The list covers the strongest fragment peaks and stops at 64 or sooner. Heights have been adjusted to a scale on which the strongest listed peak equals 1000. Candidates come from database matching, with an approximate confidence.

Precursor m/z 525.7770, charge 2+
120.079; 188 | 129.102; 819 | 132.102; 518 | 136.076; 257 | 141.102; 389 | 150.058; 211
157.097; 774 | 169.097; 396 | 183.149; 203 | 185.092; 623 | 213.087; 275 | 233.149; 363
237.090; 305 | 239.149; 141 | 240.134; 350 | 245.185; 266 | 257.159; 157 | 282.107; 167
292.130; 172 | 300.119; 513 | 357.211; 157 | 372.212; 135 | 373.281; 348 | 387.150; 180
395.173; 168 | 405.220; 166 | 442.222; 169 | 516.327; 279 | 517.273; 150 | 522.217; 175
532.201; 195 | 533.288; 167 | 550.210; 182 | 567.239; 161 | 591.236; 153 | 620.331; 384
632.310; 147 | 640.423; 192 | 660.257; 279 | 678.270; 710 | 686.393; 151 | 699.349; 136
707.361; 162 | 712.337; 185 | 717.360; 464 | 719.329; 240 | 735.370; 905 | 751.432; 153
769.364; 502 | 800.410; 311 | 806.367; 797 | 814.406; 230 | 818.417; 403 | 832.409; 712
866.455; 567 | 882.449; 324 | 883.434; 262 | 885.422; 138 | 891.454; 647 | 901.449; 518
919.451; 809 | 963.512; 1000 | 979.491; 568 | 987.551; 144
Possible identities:
  SPDSYQKIL - 99%
Molecular formula: C47H75N11O16 | Theoretical neutral mass: 1049.5393 Da | Mass error: +0.1 ppm | Explained intensity: 49% | Backbone bonds with an ion: 8 of 8 | Order taken from the database: none
Matched peaks:
132.102  y1
245.185  y2
373.281  y3
751.432  y6
866.455  y7
963.512  y8
185.092  b2
300.119  b3
387.150  b4
550.210  b5
678.270  b6
806.367  b7
919.451  b8
282.107  b3-H2O
532.201  b5-H2O
660.257  b6-H2O
395.173  b7-NH3^2
901.449  b8-H2O
157.097  a2
522.217  a5
891.454  a8
213.087  internal-PD
257.159  internal-QK
292.130  internal-YQ
591.236  internal-PDSYQ
719.329  internal-PDSYQK
136.076  immonium Y

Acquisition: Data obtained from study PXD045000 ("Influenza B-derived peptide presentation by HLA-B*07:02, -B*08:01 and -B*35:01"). Taxon: Homo sapiens. The sample: strain: C1R.B*07:02; material: B-lymphoblastoid cells; genotype: transfected with HLA-B*07:02; treatment: uninfected; extract: HLA class I peptides immunopurified with W6/32 antibody; fraction: pool 5. The analysis was done without digesting the sample with a protease. Acquired on Q Exactive.